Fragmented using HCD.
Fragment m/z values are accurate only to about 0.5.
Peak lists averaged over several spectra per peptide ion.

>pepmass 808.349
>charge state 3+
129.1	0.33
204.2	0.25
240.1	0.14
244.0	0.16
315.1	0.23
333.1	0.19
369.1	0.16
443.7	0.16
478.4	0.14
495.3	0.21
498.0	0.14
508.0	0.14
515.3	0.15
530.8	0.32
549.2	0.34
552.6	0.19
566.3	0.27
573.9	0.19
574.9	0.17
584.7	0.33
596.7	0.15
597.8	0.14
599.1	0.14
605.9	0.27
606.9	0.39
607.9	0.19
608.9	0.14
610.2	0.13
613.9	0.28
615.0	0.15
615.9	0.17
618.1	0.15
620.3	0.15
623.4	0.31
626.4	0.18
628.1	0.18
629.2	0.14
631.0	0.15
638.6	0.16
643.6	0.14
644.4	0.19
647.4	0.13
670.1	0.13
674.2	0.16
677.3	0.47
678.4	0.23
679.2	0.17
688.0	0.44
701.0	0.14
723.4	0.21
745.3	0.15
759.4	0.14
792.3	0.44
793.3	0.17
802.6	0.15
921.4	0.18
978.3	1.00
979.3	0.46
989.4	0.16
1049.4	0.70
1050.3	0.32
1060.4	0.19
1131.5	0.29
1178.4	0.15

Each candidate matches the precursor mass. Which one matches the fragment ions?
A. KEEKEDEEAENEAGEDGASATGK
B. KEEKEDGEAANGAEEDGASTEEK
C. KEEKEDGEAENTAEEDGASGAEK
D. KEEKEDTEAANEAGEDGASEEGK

Choice D, KEEKEDTEAANEAGEDGASEEGK. Matching b and y ions: 7 for A, 5 for B, 4 for C and 23 for D.

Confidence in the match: near certain, 99%
Fragment ions:
ion	m/z
y1-H2O	129.1
y2	204.2
b2-H2O	240.1
y3-H2O	315.1
y3	333.1
b3-H2O	369.1
b8++	495.3
b4	515.3
b9++	530.8
y5	549.2
b10++	566.3
y6	620.3
b11++	623.4
b5	644.4
y7	677.3
y7 iso1	678.4
b12++	688.0
b13++	723.4
b6	759.4
y8	792.3
y8 iso1	793.3
precursor-H2O+++	802.6
y9	921.4
y10	978.3
y10 iso1	979.3
b8	989.4
y11	1049.4
y11 iso1	1050.3
b9	1060.4
b10	1131.5
y12	1178.4